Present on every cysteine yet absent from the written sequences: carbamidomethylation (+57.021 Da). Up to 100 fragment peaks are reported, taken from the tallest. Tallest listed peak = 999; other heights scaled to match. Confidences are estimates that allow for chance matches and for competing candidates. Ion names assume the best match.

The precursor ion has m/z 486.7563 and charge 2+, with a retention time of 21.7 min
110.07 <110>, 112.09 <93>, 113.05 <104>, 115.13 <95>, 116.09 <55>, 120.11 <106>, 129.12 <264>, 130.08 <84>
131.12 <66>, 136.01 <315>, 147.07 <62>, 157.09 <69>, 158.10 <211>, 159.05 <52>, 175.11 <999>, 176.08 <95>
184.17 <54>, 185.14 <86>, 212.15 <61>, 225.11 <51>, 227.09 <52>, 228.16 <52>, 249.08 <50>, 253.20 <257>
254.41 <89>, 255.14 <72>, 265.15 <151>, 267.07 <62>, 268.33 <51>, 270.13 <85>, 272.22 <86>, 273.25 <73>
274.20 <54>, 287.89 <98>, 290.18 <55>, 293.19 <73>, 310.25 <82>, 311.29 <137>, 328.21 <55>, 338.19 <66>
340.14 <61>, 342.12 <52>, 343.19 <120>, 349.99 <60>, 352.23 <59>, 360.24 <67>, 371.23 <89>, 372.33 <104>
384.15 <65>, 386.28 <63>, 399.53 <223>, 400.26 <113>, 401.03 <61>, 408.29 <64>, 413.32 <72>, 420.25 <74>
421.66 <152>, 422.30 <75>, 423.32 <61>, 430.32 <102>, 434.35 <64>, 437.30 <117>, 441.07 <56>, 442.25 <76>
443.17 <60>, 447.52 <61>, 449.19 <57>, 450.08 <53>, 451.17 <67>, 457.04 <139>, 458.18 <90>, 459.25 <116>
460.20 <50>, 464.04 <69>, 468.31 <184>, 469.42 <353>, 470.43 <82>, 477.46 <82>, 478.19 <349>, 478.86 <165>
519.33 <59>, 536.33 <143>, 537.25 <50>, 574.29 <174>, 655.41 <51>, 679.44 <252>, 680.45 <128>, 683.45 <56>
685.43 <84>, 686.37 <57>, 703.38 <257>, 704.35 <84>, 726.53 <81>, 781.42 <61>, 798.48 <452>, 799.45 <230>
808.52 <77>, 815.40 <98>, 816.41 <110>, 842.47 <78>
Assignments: y1 175.11 | y2 290.18 | y3 437.30 | y4 574.29 | y4++ 287.89 | y5 703.38 | y6++ 430.32 | b2 270.13 | b4 536.33 | b5 683.45 | b6 798.48 | y1-NH3 158.10 | y2-H2O 272.22 | y3-NH3 420.25 | y6-NH3 842.47 | b2-NH3 253.20 | b4-NH3 519.33 | b6-NH3 781.42 | a3 371.23 | a5 655.41 | parent-H2O++ 478.19 | imm(H) 110.07 | imm(F) 120.11 | b4 iso1 537.25 | y5 iso1 704.35 | b6 iso1 799.45
Peptide matches:
1. LREHFDR, probability 99%
Mods: none
Theoretical neutral mass: 971.4937 Da
Mass error: +4.5 ppm
Bond coverage: 6 of 6
Protein match: Uncharacterized protein (Tb09.211.2430, Q38DR3)
Species: Trypanosoma brucei

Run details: Sample species: Trypanosoma brucei. The protease used was trypsin. MS2 spectra: HCD, acquired on Orbitrap Fusion Lumos. Low-resolution MS/MS; allow 0.5 m/z on fragment masses.